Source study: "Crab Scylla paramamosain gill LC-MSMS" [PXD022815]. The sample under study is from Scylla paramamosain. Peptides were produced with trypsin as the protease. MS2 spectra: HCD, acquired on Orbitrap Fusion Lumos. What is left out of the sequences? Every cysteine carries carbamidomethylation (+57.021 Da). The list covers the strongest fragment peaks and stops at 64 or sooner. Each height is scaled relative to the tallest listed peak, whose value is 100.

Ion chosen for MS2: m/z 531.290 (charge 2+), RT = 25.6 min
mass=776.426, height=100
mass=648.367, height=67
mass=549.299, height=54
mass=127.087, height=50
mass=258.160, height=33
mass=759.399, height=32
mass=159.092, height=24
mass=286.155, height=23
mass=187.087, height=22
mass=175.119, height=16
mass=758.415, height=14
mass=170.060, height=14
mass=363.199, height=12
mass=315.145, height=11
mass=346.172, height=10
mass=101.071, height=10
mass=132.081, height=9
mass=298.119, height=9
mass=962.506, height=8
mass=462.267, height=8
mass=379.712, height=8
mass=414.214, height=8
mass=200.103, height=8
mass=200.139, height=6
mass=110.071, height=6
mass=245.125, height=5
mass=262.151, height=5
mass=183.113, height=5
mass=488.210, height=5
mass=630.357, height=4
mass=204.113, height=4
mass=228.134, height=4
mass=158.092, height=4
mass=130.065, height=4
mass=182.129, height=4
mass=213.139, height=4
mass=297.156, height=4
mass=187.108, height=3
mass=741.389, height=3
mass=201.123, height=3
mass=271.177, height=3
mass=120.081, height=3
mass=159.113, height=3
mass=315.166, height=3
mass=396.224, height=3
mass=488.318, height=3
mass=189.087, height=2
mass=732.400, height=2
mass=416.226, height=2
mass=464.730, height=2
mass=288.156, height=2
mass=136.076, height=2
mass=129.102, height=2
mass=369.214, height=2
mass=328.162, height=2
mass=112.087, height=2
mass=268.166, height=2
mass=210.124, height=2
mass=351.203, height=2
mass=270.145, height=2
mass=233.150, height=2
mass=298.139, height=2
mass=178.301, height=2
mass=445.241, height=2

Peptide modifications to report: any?
No, none.

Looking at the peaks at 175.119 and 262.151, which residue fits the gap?
A difference of 87.032 is observed; it matches serine (S), residue mass 87.032.

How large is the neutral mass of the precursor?
Neutral mass = 2 × (m/z − 1.00728) = 1060.565 Da.

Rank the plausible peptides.
VWQVSVTSR
Match confidence: 99%

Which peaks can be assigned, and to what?
101.071 Q immonium, 112.087 R-NH3 immonium, 158.092 y1-NH3, 159.092 W immonium, 159.113 int VS-CO, 175.119 y1, 183.113 int VT-H2O, 187.108 int VS, 189.087 int TS, 200.139 int QV-CO, 201.123 int VT, 228.134 int QV, 245.125 y2-NH3, 258.160 a2, 262.151 y2, 270.145 int SVT-H2O, 286.155 b2, 288.156 int SVT, 297.156 int QVS-H2O, 315.145 int WQ, 315.166 int QVS, 346.172 y3-NH3, 363.199 y3, 379.712 y7-H2O 2+, 414.214 b3, 445.241 y4-NH3, 462.267 y4, 549.299 y5, 630.357 y6-H2O, 648.367 y6, 758.415 y7-H2O, 759.399 y7-NH3, 776.426 y7, 962.506 y8

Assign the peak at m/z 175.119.
The signal at m/z 175.119 is annotated y1: the last residue (R), charge 1+.

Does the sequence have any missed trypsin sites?
None were missed.

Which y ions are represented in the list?
y1, y2, y3, y4, y5, y6, y7 and y8.